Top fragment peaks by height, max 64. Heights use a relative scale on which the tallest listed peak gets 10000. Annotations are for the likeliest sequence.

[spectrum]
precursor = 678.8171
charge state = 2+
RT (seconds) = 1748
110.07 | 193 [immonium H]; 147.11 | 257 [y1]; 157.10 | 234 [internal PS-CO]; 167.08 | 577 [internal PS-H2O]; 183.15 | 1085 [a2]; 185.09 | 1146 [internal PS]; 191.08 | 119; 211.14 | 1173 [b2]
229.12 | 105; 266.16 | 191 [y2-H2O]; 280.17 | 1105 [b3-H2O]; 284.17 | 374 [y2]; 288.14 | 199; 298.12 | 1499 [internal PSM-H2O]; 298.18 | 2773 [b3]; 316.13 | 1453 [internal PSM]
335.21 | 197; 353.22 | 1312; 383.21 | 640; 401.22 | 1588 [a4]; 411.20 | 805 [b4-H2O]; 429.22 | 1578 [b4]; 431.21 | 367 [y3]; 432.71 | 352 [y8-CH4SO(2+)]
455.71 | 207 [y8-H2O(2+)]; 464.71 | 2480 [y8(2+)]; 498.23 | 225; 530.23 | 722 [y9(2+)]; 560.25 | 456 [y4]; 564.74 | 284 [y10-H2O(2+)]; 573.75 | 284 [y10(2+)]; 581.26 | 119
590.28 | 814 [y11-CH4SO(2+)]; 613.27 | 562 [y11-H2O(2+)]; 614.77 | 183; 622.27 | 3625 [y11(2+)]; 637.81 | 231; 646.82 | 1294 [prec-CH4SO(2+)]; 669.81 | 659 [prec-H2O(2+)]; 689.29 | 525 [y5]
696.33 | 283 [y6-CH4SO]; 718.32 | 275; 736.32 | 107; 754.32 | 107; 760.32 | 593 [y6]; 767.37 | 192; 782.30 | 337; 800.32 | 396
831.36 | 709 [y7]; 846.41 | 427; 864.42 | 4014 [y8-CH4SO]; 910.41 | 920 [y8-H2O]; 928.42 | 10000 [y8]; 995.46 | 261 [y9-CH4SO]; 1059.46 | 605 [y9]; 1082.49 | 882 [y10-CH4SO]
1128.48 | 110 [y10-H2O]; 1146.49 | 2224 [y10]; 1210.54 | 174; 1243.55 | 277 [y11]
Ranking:
- LPSMPAAEEM(+15.99)HK, probability 0.99
Chemical formula: C57H93N15O19S2
Monoisotopic mass: 1355.6214 Da
Mass error: -1.3 ppm
Source protein: Protein ITPRID2 (ITPRID2, P28290)
Residues whose order the peaks leave open: none

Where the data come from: The sample was obtained from Homo sapiens. Proteins were digested with trypsin. Spectra were acquired by HCD fragmentation.